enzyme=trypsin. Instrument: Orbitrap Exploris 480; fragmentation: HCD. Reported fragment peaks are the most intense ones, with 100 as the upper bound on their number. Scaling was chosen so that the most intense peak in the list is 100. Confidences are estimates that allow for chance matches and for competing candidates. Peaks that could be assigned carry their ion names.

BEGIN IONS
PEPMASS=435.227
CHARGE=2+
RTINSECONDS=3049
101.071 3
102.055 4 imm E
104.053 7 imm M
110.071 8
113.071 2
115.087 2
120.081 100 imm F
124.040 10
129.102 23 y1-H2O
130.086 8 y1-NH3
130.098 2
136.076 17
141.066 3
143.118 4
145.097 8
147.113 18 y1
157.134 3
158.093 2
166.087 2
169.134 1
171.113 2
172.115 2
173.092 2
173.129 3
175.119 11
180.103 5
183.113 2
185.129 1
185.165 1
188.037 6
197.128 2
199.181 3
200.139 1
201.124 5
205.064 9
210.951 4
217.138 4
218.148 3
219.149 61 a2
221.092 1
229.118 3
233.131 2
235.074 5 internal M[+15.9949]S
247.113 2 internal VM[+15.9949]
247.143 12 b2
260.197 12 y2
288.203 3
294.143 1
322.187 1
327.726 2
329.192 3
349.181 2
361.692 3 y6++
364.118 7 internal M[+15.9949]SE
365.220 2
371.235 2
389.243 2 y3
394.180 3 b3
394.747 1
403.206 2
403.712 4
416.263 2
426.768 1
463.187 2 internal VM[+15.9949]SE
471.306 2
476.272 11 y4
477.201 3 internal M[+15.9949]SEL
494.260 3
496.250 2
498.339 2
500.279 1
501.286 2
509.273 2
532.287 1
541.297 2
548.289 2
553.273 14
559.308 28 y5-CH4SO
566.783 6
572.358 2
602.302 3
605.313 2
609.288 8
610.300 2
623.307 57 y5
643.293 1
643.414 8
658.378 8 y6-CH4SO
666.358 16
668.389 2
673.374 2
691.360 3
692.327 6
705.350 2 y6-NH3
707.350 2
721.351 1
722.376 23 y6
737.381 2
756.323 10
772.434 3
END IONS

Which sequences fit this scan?
FVM[+15.9949]SELK
Match confidence: 99%

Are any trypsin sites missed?
The peptide contains none.

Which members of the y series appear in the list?
y1, y2, y3, y4, y5 and y6.